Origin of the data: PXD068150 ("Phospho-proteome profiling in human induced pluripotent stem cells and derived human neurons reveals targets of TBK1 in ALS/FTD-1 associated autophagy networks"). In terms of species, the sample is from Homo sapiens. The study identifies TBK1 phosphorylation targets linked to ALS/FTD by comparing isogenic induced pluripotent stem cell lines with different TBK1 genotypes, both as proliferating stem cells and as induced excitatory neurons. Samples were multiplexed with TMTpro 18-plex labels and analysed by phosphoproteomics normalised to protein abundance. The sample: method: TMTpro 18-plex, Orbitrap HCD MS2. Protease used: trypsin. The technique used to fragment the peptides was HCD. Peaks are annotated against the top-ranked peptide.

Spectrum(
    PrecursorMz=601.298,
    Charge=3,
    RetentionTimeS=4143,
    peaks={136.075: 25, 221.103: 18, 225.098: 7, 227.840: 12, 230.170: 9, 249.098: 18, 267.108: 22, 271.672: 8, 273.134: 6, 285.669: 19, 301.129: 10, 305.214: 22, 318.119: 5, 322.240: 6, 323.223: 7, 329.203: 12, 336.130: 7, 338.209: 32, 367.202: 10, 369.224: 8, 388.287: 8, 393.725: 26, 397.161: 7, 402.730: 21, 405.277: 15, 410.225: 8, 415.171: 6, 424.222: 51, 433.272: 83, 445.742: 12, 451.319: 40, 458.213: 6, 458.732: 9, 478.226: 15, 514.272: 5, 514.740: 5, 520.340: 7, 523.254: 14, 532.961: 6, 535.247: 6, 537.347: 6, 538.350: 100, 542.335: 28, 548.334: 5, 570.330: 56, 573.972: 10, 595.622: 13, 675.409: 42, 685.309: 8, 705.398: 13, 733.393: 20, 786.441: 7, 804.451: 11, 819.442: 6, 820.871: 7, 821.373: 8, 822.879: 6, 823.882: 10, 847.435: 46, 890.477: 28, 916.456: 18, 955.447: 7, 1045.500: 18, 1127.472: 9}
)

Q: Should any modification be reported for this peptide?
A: Yes; a TMTpro tag on the N-terminus, trioxidation on C5 and a TMTpro tag on K9.

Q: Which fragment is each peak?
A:
- 136.08: Y immonium
- 225.10: internal HS
- 249.10: internal EH-18
- 267.11: internal EH
- 273.13: internal HY-28
- 285.67: b2^2
- 301.13: internal HY
- 305.21: intact tag
- 329.20: y3-18^2
- 338.21: y3^2
- 367.20: b3^2
- 393.73: y4-18^2
- 402.73: y4^2
- 405.28: a1
- 415.17: internal HYN
- 424.22: b4^2
- 433.27: b1
- 451.32: y1
- 478.23: y5^2
- 520.34: y2-18
- 535.25: y6^2
- 538.35: y2
- 542.34: a2
- 570.33: b2
- 595.62: p-17^3
- 675.41: y3
- 685.31: y8^2
- 705.40: a3
- 733.39: b3
- 786.44: y4-18
- 804.45: y4
- 819.44: a4
- 847.44: b4
- 955.45: y5
- 1127.47: b6

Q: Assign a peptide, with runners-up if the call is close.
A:
* (+304.21)-QHYNC(+47.98)EHSK(+304.21) - high, 90%

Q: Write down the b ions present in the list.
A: b1, b2, b3, b4 and b6.

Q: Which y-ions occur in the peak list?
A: y1, y2, y3, y4, y5, y6 and y8.

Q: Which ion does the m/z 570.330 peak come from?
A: For m/z 570.330, the assignment is b2: the first 2 residues (QH), charge 1+.